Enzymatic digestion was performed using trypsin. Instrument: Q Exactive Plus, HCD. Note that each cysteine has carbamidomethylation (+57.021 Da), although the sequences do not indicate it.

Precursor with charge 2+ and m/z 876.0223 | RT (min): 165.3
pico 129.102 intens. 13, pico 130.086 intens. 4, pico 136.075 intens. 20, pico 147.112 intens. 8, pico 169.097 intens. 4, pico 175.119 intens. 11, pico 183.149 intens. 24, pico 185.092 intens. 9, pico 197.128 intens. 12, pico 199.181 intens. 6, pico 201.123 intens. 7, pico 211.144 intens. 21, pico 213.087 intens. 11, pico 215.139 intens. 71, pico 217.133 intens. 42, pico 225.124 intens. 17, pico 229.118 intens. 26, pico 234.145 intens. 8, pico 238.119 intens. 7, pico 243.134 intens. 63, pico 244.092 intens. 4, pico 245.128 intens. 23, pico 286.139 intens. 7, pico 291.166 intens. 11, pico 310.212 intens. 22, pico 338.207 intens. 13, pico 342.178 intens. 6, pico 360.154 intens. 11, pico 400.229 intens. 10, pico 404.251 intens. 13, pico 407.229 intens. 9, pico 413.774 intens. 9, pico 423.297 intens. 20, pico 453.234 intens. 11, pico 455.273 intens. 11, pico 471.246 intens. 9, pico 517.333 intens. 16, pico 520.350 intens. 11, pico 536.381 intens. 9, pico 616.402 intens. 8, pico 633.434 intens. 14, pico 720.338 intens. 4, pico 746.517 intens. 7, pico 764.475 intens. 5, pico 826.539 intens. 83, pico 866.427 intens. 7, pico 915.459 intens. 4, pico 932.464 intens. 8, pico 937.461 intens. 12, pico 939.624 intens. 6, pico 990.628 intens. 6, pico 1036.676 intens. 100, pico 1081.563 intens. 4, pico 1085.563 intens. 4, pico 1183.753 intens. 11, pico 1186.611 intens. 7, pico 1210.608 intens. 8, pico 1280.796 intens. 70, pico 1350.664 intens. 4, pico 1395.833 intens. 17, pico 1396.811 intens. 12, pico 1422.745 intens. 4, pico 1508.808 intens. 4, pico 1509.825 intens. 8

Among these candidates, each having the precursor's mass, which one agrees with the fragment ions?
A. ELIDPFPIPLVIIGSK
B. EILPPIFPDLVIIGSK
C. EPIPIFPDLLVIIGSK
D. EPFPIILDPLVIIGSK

The answer is ELIDPFPIPLVIIGSK, option A.

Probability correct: 99%
Peak annotations: 147.112 y1, 234.145 y2, 291.166 y3, 404.251 y4, 517.333 y5, 616.402 y6, 826.539 y8, 413.774 y8++, 939.624 y9, 1036.676 y10, 1183.753 y11, 1280.796 y12, 1395.833 y13, 243.134 b2, 471.246 b4, 129.102 y1-H2O, 130.086 y1-NH3, 225.124 b2-H2O, 338.207 b3-H2O, 453.234 b4-H2O, 215.139 a2, 183.149 internal PI-CO, 185.092 internal DP-CO, 201.123 internal ID-CO, 211.144 internal PI, 213.087 internal DP, 217.133 internal PF-CO, 229.118 internal ID, 245.128 internal PF, 310.212 internal PLV, 342.178 internal PFP, 360.154 internal DPF, 423.297 internal IPLV, 520.350 internal PIPLV, 536.381 internal PLVII, 633.434 internal PIPLVI